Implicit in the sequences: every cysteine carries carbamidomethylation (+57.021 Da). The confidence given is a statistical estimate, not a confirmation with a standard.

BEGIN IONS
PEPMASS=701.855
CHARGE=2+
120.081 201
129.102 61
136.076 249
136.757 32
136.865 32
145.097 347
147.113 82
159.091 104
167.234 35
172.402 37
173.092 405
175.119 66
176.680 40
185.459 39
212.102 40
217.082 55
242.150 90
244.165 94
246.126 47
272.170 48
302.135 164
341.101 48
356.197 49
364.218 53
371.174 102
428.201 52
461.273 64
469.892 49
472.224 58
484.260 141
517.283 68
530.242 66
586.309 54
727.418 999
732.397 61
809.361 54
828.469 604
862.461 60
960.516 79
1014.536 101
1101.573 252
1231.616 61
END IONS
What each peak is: 129.10 = y(1)-H2O, 145.10 = a(2), 147.11 = y(1), 159.09 = W immonium, 173.09 = b(2), 217.08 = int ES, 244.17 = y(2), 302.14 = b(3), 364.22 = y(6) 2+, 371.17 = int PIC, 472.22 = int TPIC, 484.26 = int PICL, 517.28 = y(4), 727.42 = y(6), 828.47 = y(7), 1014.54 = y(8), 1101.57 = y(9)
Suggested sequence: TAESWTPICLPK - very high, 99%
Modifications: only the fixed ones; Molecular formula: C63H99N15O19S; Monoisotopic mass: 1401.6962 Da; Matched intensity: 69%; Bonds covered: 8 of 11; Observed mass: 1401.695 Da; Residues whose order the peaks leave open: T1-A2, P7-I8, C9-L10

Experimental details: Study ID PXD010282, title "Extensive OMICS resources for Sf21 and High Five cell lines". The study covers Spodoptera frugiperda and Trichoplusia ni. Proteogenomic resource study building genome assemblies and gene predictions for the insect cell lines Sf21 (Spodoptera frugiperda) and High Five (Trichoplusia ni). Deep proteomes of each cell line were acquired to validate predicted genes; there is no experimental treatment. Sample details: strain: High Five; material: cells; extract: tryptic peptides, high pH reversed-phase prefractionated; method: MaxQuant Andromeda peak list, HCD FTMS. Proteins were cut into peptides with trypsin. These are deconvoluted peaks, so an ion of higher charge, the precursor included, can appear at its 1+ m/z.